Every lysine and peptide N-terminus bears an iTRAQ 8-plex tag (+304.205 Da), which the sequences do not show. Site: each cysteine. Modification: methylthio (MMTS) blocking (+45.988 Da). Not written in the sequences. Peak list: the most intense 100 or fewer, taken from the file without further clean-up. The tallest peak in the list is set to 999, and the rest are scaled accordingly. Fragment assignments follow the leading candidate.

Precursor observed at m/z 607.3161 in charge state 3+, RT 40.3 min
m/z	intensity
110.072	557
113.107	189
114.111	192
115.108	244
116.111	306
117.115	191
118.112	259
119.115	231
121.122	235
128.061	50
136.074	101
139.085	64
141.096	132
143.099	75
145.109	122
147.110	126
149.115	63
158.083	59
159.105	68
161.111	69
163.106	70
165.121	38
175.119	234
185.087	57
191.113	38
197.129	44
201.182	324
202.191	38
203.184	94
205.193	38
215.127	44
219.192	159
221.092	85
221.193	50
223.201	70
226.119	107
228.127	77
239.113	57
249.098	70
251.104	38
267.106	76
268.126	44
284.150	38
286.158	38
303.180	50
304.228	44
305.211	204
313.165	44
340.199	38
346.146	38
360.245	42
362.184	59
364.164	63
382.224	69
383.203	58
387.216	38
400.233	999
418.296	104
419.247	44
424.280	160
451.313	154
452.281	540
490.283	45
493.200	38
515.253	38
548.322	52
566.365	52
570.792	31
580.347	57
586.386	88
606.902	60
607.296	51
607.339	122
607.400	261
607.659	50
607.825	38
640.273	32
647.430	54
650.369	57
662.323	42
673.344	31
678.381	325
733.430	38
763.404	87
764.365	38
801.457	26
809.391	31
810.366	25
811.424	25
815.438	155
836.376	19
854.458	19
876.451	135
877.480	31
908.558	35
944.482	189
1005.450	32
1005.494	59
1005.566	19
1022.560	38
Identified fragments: y1 (175.119), y2 (303.180), y3 (400.233), y4 (515.253), y5 (662.323), y7 (876.451), y8 (1005.494), b1 (452.281), b3 (678.381), b4 (815.438), b5 (944.482), y3-NH3 (383.203), b7-H2O^2+ (570.792), a1 (424.280), a3 (650.369), internal PQ (226.119), internal PEH (364.164), internal PEHE (493.200), immonium H (110.072), intact tag (305.211), tag reporter (113.107), tag reporter (114.111), tag reporter (115.108), tag reporter (116.111), tag reporter (117.115), tag reporter (118.112), tag reporter (119.115), tag reporter (121.122)
Matches: {"FPEHELTFDPQR": "99%"}
Mods: only the fixed ones
Monoisotopic mass: 1818.9208 Da
Precursor error: +3.1 ppm
Explained intensity: 56%
Bond coverage: 9 of 11
Source protein: Hypoxia up-regulated protein 1 (HYOU1, Q9Y4L1)
Residues: 120-131
Taxon: Homo sapiens
Neutral mass: 1818.926 Da

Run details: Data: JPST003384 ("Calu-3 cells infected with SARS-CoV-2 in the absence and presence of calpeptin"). Sample: Homo sapiens. Sample conditions: strain: Calu-3; material: cells. Protease used: trypsin. Measurements were performed with TripleTOF 5600 as the instrument.